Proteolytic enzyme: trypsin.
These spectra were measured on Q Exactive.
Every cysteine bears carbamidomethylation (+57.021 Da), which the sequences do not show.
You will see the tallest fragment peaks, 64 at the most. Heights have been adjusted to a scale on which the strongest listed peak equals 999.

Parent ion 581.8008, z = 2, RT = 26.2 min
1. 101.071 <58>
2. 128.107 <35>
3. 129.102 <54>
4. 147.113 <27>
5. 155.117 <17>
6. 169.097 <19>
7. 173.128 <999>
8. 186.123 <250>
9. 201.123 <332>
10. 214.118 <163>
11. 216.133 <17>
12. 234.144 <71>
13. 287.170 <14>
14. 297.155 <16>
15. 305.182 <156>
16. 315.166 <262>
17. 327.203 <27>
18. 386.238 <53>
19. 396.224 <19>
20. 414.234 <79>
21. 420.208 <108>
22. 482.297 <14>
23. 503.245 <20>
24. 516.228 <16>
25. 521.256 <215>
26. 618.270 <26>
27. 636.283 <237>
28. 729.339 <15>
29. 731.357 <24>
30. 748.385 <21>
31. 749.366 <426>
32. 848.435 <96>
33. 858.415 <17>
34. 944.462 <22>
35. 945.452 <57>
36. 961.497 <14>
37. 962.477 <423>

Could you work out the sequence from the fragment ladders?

Given a precursor m/z of 581.8008 and a charge of 2+, the neutral mass equals 1161.587 Da.

y ions in order from the C-terminus, measured from water plus a proton (19.018):
y1 147.113: +128.095 = K
y2 234.144: +87.031 = S
y3 305.182: +71.038 = A
y4 420.208: +115.026 = tentatively D
y5 521.256: +101.048 = T
y6 636.283: +115.027 = D
y7 749.366: +113.083 = L/I
y8 848.435: +99.069 = V
y9 962.477: +114.042 = N
Intact peptide (MH+) less the final y ion: 200.12 = perhaps L/I + S, or T + V (order unknown)

The b-ion series, read from the N-terminus, with a start of 1.007 (one proton):
b2 201.123: +200.116 = perhaps L/I + S, or T + V (order unknown)
b3 315.166: +114.043 = N
b4 414.234: +99.068 = V
b ion 858.415: +444.181 = a stretch of undetermined residues
Remainder from the last b ion to MH+ minus water: 286.17 = a stretch of undetermined residues

What the steps support is [200.116]NVLDT[115.026]ASK; they leave the rest open. I and L are not distinguished.

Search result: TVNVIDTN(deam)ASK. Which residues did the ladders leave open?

TV weighs 200.116, for the gap of 200.116.
N(deam) weighs 115.027, for the gap of 115.026.
Peptide mass: 1161.588 Da (calculated).

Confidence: very strong
Labelled peaks:
| m/z | ion |
|---|---|
| 129.102 | y1-H2O |
| 147.113 | y1 |
| 173.128 | a2 |
| 186.123 | int VN-CO |
| 201.123 | b2 |
| 214.118 | int VN |
| 216.133 | y2-H2O |
| 234.144 | y2 |
| 287.170 | a3 |
| 297.155 | b3-H2O |
| 305.182 | y3 |
| 315.166 | b3 |
| 327.203 | int NVI |
| 386.238 | a4 |
| 396.224 | b4-H2O |
| 414.234 | b4 |
| 420.208 | y4 |
| 503.245 | y5-H2O |
| 521.256 | y5 |
| 618.270 | y6-H2O |
| 636.283 | y6 |
| 731.357 | y7-H2O |
| 749.366 | y7 |
| 848.435 | y8 |
| 858.415 | b8 |
| 944.462 | y9-H2O |
| 945.452 | y9-NH3 |
| 962.477 | y9 |